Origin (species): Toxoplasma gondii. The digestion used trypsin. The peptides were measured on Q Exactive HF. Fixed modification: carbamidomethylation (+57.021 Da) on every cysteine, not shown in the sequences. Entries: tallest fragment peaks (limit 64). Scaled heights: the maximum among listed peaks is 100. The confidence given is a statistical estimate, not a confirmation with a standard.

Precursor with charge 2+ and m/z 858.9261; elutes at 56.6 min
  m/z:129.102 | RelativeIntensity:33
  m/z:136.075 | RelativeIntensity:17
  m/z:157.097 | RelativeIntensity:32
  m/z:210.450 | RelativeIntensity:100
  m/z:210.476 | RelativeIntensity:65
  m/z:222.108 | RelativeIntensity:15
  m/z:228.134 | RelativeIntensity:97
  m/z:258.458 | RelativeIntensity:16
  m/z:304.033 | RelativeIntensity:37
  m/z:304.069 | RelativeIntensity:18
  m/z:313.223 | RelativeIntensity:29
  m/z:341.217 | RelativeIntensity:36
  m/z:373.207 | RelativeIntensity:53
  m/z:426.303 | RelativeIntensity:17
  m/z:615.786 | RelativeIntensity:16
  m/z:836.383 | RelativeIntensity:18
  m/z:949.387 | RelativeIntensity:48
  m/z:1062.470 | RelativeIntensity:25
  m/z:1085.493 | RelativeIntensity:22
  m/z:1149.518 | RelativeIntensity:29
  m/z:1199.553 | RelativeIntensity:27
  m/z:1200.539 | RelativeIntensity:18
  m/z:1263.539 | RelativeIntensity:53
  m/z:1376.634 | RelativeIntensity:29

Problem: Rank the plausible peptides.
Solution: GVALLNSLDEGM[+15.9949]QPEK, probability 0.99

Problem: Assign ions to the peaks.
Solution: y3 (373.21), y8 (949.39), y9 (1062.47), y10 (1149.52), y11 (1263.54), y12 (1376.63), b2 (157.10), b3 (228.13), b4 (341.22), b12-NH3 (1199.55), a2 (129.10), a4 (313.22)

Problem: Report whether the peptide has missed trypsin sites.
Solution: The peptide contains none.

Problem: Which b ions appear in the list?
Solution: b2, b3 and b4.